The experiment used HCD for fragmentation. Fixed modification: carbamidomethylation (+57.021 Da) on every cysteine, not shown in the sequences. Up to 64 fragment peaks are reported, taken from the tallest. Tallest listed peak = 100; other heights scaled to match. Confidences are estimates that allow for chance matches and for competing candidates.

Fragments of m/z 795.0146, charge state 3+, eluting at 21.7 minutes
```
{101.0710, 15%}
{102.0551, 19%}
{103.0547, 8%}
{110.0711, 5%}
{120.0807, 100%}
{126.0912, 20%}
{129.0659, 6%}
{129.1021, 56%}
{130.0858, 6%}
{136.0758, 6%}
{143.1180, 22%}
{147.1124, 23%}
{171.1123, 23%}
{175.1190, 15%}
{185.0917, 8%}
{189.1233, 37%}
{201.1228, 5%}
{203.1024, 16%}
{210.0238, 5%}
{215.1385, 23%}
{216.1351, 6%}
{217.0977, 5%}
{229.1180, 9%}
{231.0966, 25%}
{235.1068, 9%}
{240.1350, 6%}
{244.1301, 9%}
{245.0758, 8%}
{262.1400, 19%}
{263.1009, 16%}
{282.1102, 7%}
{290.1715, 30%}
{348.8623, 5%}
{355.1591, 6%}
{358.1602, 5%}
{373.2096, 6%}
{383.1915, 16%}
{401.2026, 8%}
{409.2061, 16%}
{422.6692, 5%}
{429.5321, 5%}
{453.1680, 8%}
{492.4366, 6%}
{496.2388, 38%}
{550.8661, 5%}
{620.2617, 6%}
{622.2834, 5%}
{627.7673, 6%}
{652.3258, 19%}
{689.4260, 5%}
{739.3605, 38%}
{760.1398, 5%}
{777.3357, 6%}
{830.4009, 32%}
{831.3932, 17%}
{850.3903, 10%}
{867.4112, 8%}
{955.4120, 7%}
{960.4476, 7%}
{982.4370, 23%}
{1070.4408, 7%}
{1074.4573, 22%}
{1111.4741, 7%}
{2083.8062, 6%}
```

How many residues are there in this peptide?
Length: 21 residues.

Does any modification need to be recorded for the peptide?
Yes. What should be reported: deamidation on N13.

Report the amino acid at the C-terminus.
The residue is lysine (K).

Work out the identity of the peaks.
147.11 = y1, 262.14 = y2, 409.21 = y3, 496.24 = y4, 652.33 = y6, 739.36 = y7, 867.41 = y8, 982.44 = y9, 1111.47 = y10, 263.10 = b2, 955.41 = b8, 1070.44 = b9, 129.10 = y1-H2O, 130.09 = y1-NH3, 244.13 = y2-H2O, 850.39 = y8-NH3, 627.77 = b11-H2O++, 235.11 = a2, 453.17 = internal HEAD, 101.07 = immonium Q, 102.06 = immonium E, 110.07 = immonium H, 120.08 = immonium F

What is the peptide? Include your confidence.
FDNQIHEADTTEN[Deamidated]QSGVSFDK, probable

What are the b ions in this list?
b2, b8 and b9.